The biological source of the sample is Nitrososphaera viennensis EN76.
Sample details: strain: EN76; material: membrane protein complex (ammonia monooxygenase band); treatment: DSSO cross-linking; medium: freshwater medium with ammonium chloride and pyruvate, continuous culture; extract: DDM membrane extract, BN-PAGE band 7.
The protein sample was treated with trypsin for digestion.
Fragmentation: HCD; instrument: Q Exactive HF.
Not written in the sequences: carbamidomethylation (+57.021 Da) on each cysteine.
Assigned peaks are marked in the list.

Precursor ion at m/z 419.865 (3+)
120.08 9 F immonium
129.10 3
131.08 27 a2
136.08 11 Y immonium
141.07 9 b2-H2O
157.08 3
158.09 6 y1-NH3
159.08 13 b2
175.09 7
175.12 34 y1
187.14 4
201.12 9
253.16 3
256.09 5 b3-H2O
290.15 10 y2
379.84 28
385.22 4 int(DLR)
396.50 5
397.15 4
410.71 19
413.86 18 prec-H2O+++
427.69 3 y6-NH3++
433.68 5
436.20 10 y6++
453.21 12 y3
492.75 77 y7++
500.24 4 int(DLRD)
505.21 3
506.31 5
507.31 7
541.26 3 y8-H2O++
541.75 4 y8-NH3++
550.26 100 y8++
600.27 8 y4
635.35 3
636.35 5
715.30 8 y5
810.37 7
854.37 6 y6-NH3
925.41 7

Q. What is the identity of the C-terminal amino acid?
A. Arginine (R).

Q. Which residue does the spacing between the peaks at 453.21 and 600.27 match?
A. A gap of 147.06 fits phenylalanine (F), residue mass 147.07.

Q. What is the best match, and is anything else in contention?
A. GTDLRDFYDR (confident, 99%)